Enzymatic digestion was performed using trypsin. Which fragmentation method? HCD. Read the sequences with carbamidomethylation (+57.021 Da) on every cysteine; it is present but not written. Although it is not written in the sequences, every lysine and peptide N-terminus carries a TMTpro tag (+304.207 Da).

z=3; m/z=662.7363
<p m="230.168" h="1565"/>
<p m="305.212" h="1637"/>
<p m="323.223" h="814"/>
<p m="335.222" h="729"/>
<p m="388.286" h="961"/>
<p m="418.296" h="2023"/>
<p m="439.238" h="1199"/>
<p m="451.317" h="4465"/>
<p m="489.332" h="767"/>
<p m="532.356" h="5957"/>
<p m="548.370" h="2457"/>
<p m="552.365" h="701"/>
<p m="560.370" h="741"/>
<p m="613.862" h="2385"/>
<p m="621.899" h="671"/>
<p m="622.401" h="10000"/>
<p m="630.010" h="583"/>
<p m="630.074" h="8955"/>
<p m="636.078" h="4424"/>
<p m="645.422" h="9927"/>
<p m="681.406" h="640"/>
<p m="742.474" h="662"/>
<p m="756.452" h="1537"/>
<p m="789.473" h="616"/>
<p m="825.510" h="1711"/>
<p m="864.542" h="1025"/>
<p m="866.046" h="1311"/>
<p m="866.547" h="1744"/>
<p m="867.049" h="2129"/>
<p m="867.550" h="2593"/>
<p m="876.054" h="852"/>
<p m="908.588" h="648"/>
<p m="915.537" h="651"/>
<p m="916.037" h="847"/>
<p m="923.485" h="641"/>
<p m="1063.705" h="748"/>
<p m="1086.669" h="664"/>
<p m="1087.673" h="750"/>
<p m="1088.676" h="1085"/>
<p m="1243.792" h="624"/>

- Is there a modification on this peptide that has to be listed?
  Yes. Modification entry: phosphorylation on T7.

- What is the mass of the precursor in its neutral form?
  1985.187 Da, which is the difference m/z − 1.00728 multiplied by 3.

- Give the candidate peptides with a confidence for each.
  IAAAKPT(ph)PPK 0.99

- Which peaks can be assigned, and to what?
  305.212 -> tag ion; 418.296 -> b1; 451.317 -> y1; 489.332 -> b2; 532.356 -> b5 2+; 548.370 -> y2; 560.370 -> b3; 622.401 -> b7-H3PO4 2+; 630.074 -> p-H3PO4 3+; 645.422 -> y3; 825.510 -> y5-H3PO4; 923.485 -> y5; 1063.705 -> b5; 1243.792 -> b7-H3PO4

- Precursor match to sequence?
  m/z (calc) = 662.7372; error = -1.3 ppm.

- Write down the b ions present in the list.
  b1, b2, b3 and b5.

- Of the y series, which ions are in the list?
  y1, y2, y3 and y5.